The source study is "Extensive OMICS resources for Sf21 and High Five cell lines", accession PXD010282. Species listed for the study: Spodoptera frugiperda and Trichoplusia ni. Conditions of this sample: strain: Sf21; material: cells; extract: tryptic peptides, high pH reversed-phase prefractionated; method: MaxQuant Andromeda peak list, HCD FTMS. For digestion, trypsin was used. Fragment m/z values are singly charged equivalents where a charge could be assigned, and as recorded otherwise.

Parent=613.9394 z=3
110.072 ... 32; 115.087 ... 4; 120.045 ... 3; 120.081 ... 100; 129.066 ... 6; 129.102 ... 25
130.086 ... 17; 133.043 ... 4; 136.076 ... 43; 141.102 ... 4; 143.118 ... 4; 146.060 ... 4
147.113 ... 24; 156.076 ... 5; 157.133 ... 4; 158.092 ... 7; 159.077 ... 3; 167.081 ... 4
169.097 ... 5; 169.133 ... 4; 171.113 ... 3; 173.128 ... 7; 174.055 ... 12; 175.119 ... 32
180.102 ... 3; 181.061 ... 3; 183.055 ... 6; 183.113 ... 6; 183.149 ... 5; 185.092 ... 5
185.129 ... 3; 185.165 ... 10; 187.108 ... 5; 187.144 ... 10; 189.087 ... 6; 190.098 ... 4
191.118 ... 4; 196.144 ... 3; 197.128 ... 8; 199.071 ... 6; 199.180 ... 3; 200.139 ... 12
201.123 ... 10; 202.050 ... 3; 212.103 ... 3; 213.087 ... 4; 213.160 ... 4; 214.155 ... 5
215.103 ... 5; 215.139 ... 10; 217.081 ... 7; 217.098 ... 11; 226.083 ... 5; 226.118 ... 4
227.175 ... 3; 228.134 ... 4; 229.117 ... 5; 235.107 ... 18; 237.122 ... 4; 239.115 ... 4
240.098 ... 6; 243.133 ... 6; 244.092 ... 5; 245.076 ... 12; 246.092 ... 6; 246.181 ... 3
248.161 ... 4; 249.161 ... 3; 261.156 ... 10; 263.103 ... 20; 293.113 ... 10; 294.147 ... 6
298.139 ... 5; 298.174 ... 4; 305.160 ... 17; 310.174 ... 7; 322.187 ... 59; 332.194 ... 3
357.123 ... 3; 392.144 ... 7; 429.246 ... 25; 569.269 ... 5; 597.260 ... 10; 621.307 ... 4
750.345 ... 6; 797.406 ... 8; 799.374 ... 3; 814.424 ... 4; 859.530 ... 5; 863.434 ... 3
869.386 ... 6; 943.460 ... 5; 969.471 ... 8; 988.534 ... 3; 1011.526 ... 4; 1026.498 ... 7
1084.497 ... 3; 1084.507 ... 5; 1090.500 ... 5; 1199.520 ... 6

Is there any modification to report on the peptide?
Yes (oxidation on M7).

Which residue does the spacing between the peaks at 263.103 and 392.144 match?
The observed gap, 129.041, agrees with the residue mass of glutamate (E), 129.043.

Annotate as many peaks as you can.
147.11 is y1 +K; 261.16 is y2 +N; 332.19 is y3 +A; 429.25 is y4 +P; 814.42 is y7 +TFH; 943.46 is y8 +E; 1090.50 is y9 +M(+15.99); 263.10 is b2 +FD; 392.14 is b3 +E; 129.10 is y1-H2O; 130.09 is y1-NH3; 1026.50 is y9-CH4SO; 235.11 is a2; 110.07 is immonium H; 120.08 is immonium F

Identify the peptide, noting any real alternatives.
1. FDEMNIM(+15.99)ETFHPANK 98%

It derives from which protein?
Protein phosphatase inhibitor 2 (LOC118271738, A0A2H1W780, Spodoptera frugiperda), residues 42 to 56 (other genes whose proteins hold it: 1).